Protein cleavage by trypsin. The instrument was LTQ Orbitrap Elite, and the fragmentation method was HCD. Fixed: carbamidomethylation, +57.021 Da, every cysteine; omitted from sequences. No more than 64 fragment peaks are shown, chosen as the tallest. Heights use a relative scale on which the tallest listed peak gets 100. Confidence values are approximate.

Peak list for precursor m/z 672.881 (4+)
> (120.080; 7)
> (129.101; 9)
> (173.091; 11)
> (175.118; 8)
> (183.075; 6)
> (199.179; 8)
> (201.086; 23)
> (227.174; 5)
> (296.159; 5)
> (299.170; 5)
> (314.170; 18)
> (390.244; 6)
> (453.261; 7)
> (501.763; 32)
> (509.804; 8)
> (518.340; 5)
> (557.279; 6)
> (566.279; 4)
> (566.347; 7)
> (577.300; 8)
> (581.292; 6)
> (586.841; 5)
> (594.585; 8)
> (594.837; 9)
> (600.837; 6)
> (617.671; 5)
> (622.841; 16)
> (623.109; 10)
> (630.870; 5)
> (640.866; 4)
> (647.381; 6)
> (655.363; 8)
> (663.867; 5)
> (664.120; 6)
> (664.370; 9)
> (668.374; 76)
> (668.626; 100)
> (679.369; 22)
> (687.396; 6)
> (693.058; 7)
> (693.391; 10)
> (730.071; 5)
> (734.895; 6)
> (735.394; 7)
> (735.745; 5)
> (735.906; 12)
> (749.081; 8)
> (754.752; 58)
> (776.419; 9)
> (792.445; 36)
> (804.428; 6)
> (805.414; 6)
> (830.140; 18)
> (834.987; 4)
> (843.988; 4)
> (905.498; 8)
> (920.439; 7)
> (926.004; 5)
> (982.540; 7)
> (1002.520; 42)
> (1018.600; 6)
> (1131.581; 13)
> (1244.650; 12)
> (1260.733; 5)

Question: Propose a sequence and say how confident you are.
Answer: EALLGQLLKDHLIIEPEEEKSKR
P(correct): 0.99

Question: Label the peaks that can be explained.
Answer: 175.118 y1, 390.244 y3, 518.340 y4, 647.381 y5, 776.419 y6, 1002.520 y8, 501.763 y8++, 566.279 y9++, 1244.650 y10, 679.369 y11++, 735.906 y12++, 926.004 y15++, 617.671 y15+++, 982.540 y16++, 655.363 y16+++, 693.058 y17+++, 735.745 y18+++, 754.752 y19+++, 792.445 y20+++, 594.585 y20++++, 830.140 y21+++, 201.086 b2, 314.170 b3, 843.988 b15++, 557.279 y9-H2O++, 183.075 b2-H2O, 296.159 b3-H2O, 600.837 b11-H2O++, 834.987 b15-H2O++, 173.091 a2, 668.374 precursor-H2O++++, 668.626 precursor-NH3++++, 199.179 int. LL-CO, 227.174 int. LL, 299.170 int. LGQ, 594.837 y20++++ 13C, 693.391 y17+++ 13C